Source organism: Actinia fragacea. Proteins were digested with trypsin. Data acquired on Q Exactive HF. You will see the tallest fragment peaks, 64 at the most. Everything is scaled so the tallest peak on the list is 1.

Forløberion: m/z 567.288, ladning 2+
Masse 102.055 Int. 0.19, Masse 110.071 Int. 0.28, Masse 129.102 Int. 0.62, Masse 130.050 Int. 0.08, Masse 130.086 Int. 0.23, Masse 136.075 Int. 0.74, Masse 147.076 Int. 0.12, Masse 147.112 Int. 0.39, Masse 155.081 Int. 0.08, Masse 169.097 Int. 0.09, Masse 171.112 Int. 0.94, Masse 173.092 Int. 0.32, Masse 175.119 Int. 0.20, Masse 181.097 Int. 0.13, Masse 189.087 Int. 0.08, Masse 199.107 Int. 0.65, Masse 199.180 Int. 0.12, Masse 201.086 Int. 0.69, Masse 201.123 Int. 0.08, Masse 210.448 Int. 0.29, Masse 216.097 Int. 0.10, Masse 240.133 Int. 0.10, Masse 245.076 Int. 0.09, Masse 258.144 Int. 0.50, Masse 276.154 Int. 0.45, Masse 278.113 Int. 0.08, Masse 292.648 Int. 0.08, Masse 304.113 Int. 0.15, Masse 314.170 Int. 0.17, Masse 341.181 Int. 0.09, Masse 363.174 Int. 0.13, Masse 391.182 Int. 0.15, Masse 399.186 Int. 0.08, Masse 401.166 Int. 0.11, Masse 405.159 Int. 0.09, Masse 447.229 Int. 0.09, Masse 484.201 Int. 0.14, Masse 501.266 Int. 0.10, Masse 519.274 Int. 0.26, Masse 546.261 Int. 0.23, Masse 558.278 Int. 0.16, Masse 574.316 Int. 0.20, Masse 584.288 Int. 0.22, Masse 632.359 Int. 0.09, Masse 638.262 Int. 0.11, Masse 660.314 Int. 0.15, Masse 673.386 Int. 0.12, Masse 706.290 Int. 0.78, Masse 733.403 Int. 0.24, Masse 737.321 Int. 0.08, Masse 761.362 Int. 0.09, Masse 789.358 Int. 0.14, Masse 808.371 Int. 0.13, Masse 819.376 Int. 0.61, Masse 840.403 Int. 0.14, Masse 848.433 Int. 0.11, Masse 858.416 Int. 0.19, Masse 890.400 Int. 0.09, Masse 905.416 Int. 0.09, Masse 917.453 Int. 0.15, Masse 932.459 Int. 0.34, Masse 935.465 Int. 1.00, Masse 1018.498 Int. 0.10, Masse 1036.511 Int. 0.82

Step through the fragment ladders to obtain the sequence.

Precursor m/z = 567.288, charge = 2+, neutral mass = 1132.561 Da.

Beginning at water plus a proton (19.018), read the y ions from the C-terminus:
y1 147.112: +128.094 = K
y2 276.154: +129.042 = E
y3 391.182: +115.028 = D
y4 519.274: +128.092 = K
y5 632.359: +113.085 = L/I
y6 733.403: +101.044 = T
y7 848.433: +115.030 = D
y8 935.465: +87.032 = S
y9 1036.511: +101.046 = T
Last y ion to whole peptide (MH+): 97.06 = P

b ladder, read from the N-terminal end, beginning with a proton (1.007):
b2 199.107: +198.100 = a gap that fits P + T (order open)
b4 401.166: +202.059 = a gap that fits A + M, or D + S (order open)
b ion 858.416: +457.250 = a stretch of undetermined residues
Last b -> MH+ - H2O (whole peptide): 257.14 = a gap that fits E + K, or R + T (order open)

The matching sequence is PTSDTIKDEK, which has a calculated mass of 1132.561 Da. Note that the steps do not separate L from I.

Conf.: 0.99
Explained peaks: y1 = 147.11; y2 = 276.15; y3 = 391.18; y4 = 519.27; y5 = 632.36; y6 = 733.40; y7 = 848.43; y8 = 935.47; y9 = 1036.51; b2 = 199.11; b4 = 401.17; b8 = 858.42; y1-H2O = 129.10; y1-NH3 = 130.09; y4-H2O = 501.27; y8-H2O = 917.45; y9-H2O = 1018.50; b2-H2O = 181.10; b5-H2O = 484.20; b8-H2O = 840.40; a2 = 171.11; a3 = 258.14; precursor-H2O 2+ = 558.28; internal-TS = 189.09; internal-DE = 245.08; internal-TSD = 304.11; internal-TSDT = 405.16; Imm-E = 102.06